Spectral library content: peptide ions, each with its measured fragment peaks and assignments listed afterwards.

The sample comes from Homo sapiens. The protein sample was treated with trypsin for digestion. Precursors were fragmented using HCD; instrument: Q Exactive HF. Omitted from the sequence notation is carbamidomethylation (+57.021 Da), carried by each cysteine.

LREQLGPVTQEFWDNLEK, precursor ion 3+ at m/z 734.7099
peak 120.081 / 23 (Imm-F);
peak 129.102 / 18 (y1-H2O);
peak 130.086 / 6 (y1-NH3);
peak 136.075 / 7;
peak 147.113 / 15 (y1);
peak 155.082 / 14 (int GP);
peak 159.091 / 21 (Imm-W);
peak 169.134 / 28 (int PV-CO);
peak 173.128 / 8 (int VT-CO);
peak 175.119 / 5;
peak 186.123 / 6;
peak 187.144 / 8;
peak 197.128 / 7 (int PV);
peak 201.123 / 8 (int VT);
peak 215.139 / 6;
peak 226.154 / 6;
peak 230.078 / 5 (int DN);
peak 230.113 / 23 (int TQ);
peak 231.113 / 7;
peak 240.098 / 6 (int EQ-H2O);
peak 253.165 / 5 (b2-NH3);
peak 254.149 / 6 (int GPV);
peak 258.108 / 6 (int EQ);
peak 258.145 / 11 (y2-H2O);
peak 276.156 / 9 (y2);
peak 280.165 / 10 (int PVT-H2O);
peak 298.175 / 5 (int PVT);
peak 335.204 / 6;
peak 349.202 / 8 (b6^2+);
peak 359.155 / 8 (int TQE);
peak 383.732 / 6;
peak 389.242 / 9 (y3);
peak 397.727 / 7 (b7^2+);
peak 416.156 / 8 (int WDN);
peak 433.263 / 7;
peak 497.788 / 15 (b9^2+);
peak 503.283 / 21 (y4);
peak 527.293 / 16 (b4);
peak 612.387 / 14;
peak 618.308 / 32 (y5);
peak 640.379 / 24 (b5);
peak 641.374 / 10;
peak 669.400 / 7 (a6);
peak 697.398 / 100 (b6);
peak 792.435 / 6;
peak 804.387 / 44 (y6);
peak 865.523 / 40 (a8);
peak 893.518 / 51 (b8);
peak 901.518 / 9;
peak 950.543 / 7;
peak 951.453 / 50 (y7);
peak 966.566 / 7 (a9);
peak 976.562 / 11 (b9-H2O);
peak 988.550 / 7;
peak 994.565 / 19 (b9);
peak 1062.486 / 6 (y8-H2O);
peak 1080.500 / 31 (y8);
peak 1094.632 / 5 (a10);
peak 1122.621 / 9 (b10);
peak 1123.638 / 5;
peak 1191.536 / 17 (y9-NH3);
peak 1208.557 / 11 (y9);
peak 1251.677 / 14 (b11);
peak 1309.599 / 16 (y10)
Certainty: 99%

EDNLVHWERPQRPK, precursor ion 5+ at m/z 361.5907
peak 129.102 / 7 (y1-H2O);
peak 130.086 / 4 (y1-NH3);
peak 139.050 / 6;
peak 147.113 / 5 (y1);
peak 155.081 / 4;
peak 159.091 / 8 (Imm-W);
peak 166.061 / 9;
peak 166.086 / 5;
peak 170.060 / 11;
peak 181.061 / 36;
peak 183.113 / 8;
peak 185.055 / 4;
peak 199.071 / 15;
peak 209.055 / 5;
peak 209.139 / 6 (int VH-CO);
peak 211.108 / 7;
peak 220.108 / 7;
peak 227.065 / 14 (b2-H2O);
peak 237.134 / 13 (int VH);
peak 238.118 / 5;
peak 244.165 / 4 (y2);
peak 265.155 / 7;
peak 280.129 / 5;
peak 282.182 / 4;
peak 293.149 / 5;
peak 296.088 / 4;
peak 296.149 / 4 (int HW-CO);
peak 305.148 / 4;
peak 309.169 / 12;
peak 309.421 / 9;
peak 324.145 / 5 (int HW);
peak 336.433 / 6;
peak 337.188 / 7;
peak 341.110 / 8 (b3-H2O);
peak 364.703 / 8;
peak 369.193 / 18;
peak 371.702 / 4;
peak 382.208 / 5;
peak 382.456 / 9;
peak 382.712 / 6;
peak 391.244 / 4 (y6^2+);
peak 391.713 / 4;
peak 400.212 / 5;
peak 400.464 / 8;
peak 405.545 / 4;
peak 405.885 / 7;
peak 406.217 / 16;
peak 406.460 / 4;
peak 411.891 / 100 (y9^3+);
peak 415.219 / 6;
peak 444.913 / 15 (y10^3+);
peak 447.247 / 6 (y7-NH3^2+);
peak 448.241 / 18;
peak 455.765 / 21 (y7^2+);
peak 484.755 / 18;
peak 514.947 / 10;
peak 539.799 / 4 (y8-H2O^2+);
peak 540.290 / 19 (y8-NH3^2+);
peak 548.803 / 81 (y8^2+);
peak 553.286 / 9;
peak 608.822 / 6 (y9-NH3^2+);
peak 617.332 / 19 (y9^2+);
peak 625.374 / 10 (y5);
peak 671.854 / 5
Certainty: 99%

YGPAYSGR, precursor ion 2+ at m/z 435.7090
peak 127.087 / 13 (int GP-CO);
peak 128.980 / 1;
peak 136.066 / 1;
peak 136.076 / 94 (Imm-Y);
peak 141.102 / 29 (int PA-CO);
peak 141.115 / 1;
peak 147.044 / 4;
peak 147.113 / 1;
peak 148.076 / 8;
peak 155.082 / 14 (int GP);
peak 157.108 / 1 (y1-H2O);
peak 158.093 / 3 (y1-NH3);
peak 169.097 / 26 (int PA);
peak 175.119 / 8 (y1);
peak 193.097 / 13 (a2);
peak 194.577 / 1;
peak 198.124 / 3;
peak 204.067 / 2;
peak 207.113 / 2;
peak 215.115 / 3 (y2-NH3);
peak 221.092 / 10 (b2);
peak 225.538 / 1;
peak 226.119 / 10 (int GPA);
peak 232.141 / 6 (y2);
peak 234.145 / 1;
peak 244.167 / 2;
peak 275.645 / 1;
peak 294.169 / 2;
peak 302.145 / 5 (y3-NH3);
peak 303.158 / 1;
peak 304.421 / 1;
peak 318.146 / 4 (b3);
peak 319.173 / 29 (y3);
peak 325.666 / 69 (y6^2+);
peak 332.161 / 4 (int PAY);
peak 341.220 / 5;
peak 354.177 / 5 (y7^2+);
peak 361.188 / 6 (a4);
peak 371.858 / 1;
peak 389.184 / 2 (b4);
peak 417.224 / 1;
peak 447.196 / 2;
peak 465.213 / 4 (y4-NH3);
peak 482.172 / 1;
peak 482.235 / 86 (y4);
peak 535.264 / 1 (y5-H2O);
peak 553.192 / 2;
peak 553.273 / 100 (y5);
peak 563.251 / 2;
peak 601.777 / 1;
peak 633.316 / 1;
peak 650.325 / 46 (y6);
peak 689.335 / 3 (y7-H2O);
peak 690.326 / 3 (y7-NH3);
peak 707.347 / 59 (y7)
Certainty: 99%

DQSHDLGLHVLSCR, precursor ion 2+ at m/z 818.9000
peak 120.081 / 18;
peak 129.102 / 27;
peak 130.086 / 12;
peak 133.043 / 8 (Imm-C(cam));
peak 133.061 / 15;
peak 136.075 / 11;
peak 147.113 / 15;
peak 159.113 / 7;
peak 175.119 / 43 (y1);
peak 187.108 / 12;
peak 197.103 / 13 (int SH-CO);
peak 219.080 / 8;
peak 225.099 / 22 (int SH);
peak 237.135 / 11 (int HV);
peak 244.093 / 27 (b2);
peak 251.122 / 18;
peak 253.093 / 26 (int HD);
peak 335.149 / 17 (y2);
peak 340.125 / 26 (int SHD);
peak 341.144 / 7;
peak 375.236 / 11;
peak 387.172 / 8;
peak 405.159 / 7 (y3-NH3);
peak 422.181 / 47 (y3);
peak 440.187 / 13 (a4);
peak 450.171 / 14 (b4-H2O);
peak 451.155 / 11 (b4-NH3);
peak 468.181 / 16 (b4);
peak 535.266 / 56 (y4);
peak 536.279 / 14;
peak 565.201 / 7 (b5-H2O);
peak 583.211 / 57 (b5);
peak 585.313 / 9 (y10^2+);
peak 634.334 / 36 (y5);
peak 653.838 / 35 (y11^2+);
peak 668.305 / 11;
peak 696.295 / 21 (b6);
peak 697.359 / 29 (y12^2+);
peak 752.374 / 11 (y13-H2O^2+);
peak 752.875 / 16 (y13-NH3^2+);
peak 753.312 / 22 (b7);
peak 754.344 / 7;
peak 761.382 / 10 (y13^2+);
peak 771.392 / 75 (y6);
peak 801.384 / 7;
peak 809.891 / 12 (prec-H2O^2+);
peak 810.388 / 14 (prec-NH3^2+);
peak 838.399 / 7;
peak 866.399 / 20 (b8);
peak 884.476 / 26 (y7);
peak 917.480 / 13;
peak 941.498 / 100 (y8);
peak 975.469 / 7 (a9);
peak 1003.457 / 18 (b9);
peak 1018.528 / 21;
peak 1054.582 / 78 (y9);
peak 1102.531 / 10 (b10);
peak 1133.553 / 38;
peak 1169.610 / 81 (y10);
peak 1215.615 / 10 (b11);
peak 1232.632 / 10;
peak 1306.669 / 16 (y11);
peak 1319.664 / 14;
peak 1393.698 / 14 (y12)
Certainty: 99%